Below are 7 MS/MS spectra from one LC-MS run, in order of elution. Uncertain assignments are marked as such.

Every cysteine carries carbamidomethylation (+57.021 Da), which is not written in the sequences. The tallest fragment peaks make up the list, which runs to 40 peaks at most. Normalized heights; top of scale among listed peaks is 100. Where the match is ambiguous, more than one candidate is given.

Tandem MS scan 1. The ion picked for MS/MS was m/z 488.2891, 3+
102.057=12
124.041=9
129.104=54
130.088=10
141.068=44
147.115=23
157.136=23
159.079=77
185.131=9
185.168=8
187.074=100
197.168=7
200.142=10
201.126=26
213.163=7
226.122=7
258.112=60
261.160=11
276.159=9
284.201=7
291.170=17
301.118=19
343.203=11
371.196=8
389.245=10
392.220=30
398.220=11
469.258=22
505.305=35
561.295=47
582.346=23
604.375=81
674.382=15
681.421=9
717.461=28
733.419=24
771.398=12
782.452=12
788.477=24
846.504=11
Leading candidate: DLNKPTLVIAHNK
Match confidence: strong, 90%
Competing matches: nothing close
Bonds covered: 6 of 12 | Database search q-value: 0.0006 | Source protein: UvrABC system protein B (uvrB, A0A1D2LJC5) | Taxon: Brochothrix thermosphacta
Interpreted peaks:
147.115 y1+ +K
261.160 y2+ +N
398.220 y3+ +H
469.258 y4+ +A
582.346 y5+ +I
681.421 y6+ +V
782.452 b7+
129.104 y1-H2O+
130.088 y1-NH3+
201.126 a2+

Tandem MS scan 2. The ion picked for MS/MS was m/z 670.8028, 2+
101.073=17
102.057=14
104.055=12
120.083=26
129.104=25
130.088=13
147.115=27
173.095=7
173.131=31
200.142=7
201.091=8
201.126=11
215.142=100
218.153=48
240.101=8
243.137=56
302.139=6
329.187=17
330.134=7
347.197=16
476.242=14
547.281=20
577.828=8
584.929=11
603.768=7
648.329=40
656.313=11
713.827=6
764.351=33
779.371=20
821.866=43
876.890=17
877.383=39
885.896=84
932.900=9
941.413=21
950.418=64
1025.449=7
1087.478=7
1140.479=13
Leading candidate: TVDGPDDYATMR
Match confidence: weak, 60%
Competing matches: anything else [weak, 40%]
Interpreted peaks:
1025.449 y9+
1140.479 y10+ +D
201.126 b2+ +TV
950.418 y8-H2O+
173.131 a2+
104.055 immonium M

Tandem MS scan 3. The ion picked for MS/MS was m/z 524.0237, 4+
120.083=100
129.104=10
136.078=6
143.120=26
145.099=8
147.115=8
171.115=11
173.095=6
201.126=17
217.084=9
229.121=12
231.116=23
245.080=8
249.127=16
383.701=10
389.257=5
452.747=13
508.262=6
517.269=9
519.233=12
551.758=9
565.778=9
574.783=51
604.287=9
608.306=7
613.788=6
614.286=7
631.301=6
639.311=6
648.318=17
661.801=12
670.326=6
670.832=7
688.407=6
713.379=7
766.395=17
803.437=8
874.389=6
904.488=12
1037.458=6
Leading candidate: AVAITDHSVAQSFPDAHAAGK
Match confidence: weak, 60%
Competing matches: anything else [weak, 40%]
Interpreted peaks:
147.115 y1+ +K
766.395 y8+
383.701 y8++
171.115 b2+ +AV
143.120 a2+
120.083 immonium F

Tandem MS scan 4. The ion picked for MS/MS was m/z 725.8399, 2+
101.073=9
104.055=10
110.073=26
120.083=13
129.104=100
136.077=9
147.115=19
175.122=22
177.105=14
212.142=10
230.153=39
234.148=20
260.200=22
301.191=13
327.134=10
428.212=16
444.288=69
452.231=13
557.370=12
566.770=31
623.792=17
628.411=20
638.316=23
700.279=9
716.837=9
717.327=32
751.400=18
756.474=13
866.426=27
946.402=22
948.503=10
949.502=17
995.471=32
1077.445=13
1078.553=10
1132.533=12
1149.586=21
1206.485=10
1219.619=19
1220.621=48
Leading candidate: GFNHEDIWYNR
Match confidence: very strong, 99%
Competing matches: nothing close
Bonds covered: 8 of 10 | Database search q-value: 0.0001 | Source protein: Adapter protein MecA (mecA, A0A1D2L7U5) | Taxon: Brochothrix thermosphacta
Interpreted peaks:
175.122 y1+ +R
452.231 y3+ +YN
638.316 y4+ +W
751.400 y5+ +I
866.426 y6+ +D
995.471 y7+ +E
1132.533 y8+ +H
566.770 y8++
623.792 y9++ +N
700.279 b6+
177.105 a2+
716.837 prec-H2O++
717.327 prec-NH3++
110.073 immonium H
120.083 immonium F
136.077 immonium Y

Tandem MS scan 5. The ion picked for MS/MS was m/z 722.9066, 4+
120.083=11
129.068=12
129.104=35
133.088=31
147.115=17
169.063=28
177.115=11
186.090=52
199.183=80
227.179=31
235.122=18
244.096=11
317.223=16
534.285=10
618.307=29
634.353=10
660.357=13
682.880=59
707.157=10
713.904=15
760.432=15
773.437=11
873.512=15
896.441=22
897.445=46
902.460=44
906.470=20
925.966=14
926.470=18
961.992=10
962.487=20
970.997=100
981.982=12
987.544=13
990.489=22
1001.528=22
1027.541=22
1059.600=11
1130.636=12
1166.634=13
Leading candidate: GVM(ox)KPIPTLYRPLQSVDIDTKEPFK
Match confidence: weak, 60%
Competing matches: anything else [weak, 40%]
Interpreted peaks:
147.115 y1+ +K
129.104 a2+
120.083 immonium F

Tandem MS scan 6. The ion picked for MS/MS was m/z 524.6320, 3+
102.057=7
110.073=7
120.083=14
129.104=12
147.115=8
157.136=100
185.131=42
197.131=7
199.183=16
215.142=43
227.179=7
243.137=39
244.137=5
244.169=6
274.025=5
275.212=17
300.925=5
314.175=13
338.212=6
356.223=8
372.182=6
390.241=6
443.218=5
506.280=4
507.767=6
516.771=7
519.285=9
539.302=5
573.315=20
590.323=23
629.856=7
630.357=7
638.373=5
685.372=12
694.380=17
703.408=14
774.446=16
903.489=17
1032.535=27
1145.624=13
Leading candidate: ALEIIEEALAEDKK
Match confidence: very strong, 99%
Competing matches: nothing close
Bonds covered: 12 of 13 | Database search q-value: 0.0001 | Source protein: Single-stranded-DNA-specific exonuclease RecJ (recJ, A0A291KE20) | Taxon: Brochothrix thermosphacta
Interpreted peaks:
147.115 y1+ +K
275.212 y2+ +K
390.241 y3+ +D
519.285 y4+ +E
590.323 y5+ +A
703.408 y6+ +L
774.446 y7+ +A
903.489 y8+ +E
1032.535 y9+ +E
516.771 y9++
1145.624 y10+ +I
573.315 y10++
629.856 y11++ +I
694.380 y12++ +E
185.131 b2+ +AL
314.175 b3+ +E
129.104 y1-H2O+
507.767 y9-H2O++
685.372 y12-H2O++
157.136 a2+
199.183 II-CO internal
215.142 LE-CO internal
227.179 II internal
243.137 LE internal
338.212 LEI-H2O internal
356.223 LEI internal
372.182 IEE internal
443.218 IEEA internal
102.057 immonium E
630.357 y11++ iso1

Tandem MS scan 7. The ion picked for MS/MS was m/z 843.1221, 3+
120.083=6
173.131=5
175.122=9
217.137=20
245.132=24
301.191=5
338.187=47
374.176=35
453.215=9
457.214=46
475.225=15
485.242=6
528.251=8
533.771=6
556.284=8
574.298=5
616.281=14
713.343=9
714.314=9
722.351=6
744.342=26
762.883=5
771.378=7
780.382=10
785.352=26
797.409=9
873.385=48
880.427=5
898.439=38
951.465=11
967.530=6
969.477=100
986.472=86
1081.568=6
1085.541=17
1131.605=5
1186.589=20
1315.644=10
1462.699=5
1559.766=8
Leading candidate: QYGGKDALLSALTQNGITSIDAYK
Match confidence: weak, 60%
Competing matches: ERPVYALQKLFDDVAGRYTER selected as M+1 [very weak, 5%]; anything else [very weak, 35%]
The fragments do not clearly separate these candidates.
Interpreted peaks for the leading candidate:
797.409 y7+
1081.568 y10+ +NGI
780.382 y7-NH3+
951.465 b19-NH3++

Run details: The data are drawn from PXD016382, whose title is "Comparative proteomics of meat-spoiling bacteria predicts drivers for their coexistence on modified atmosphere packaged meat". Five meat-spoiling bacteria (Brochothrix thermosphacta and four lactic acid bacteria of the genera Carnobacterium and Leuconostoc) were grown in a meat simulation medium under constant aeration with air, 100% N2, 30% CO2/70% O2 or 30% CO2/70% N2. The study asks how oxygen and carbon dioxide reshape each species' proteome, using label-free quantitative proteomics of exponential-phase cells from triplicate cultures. Sample details: material: bacterial cells; medium: meat simulation medium; time: exponential growth phase. Digest: trypsin. MS instrument: Q Exactive HF-X | fragmentation: HCD.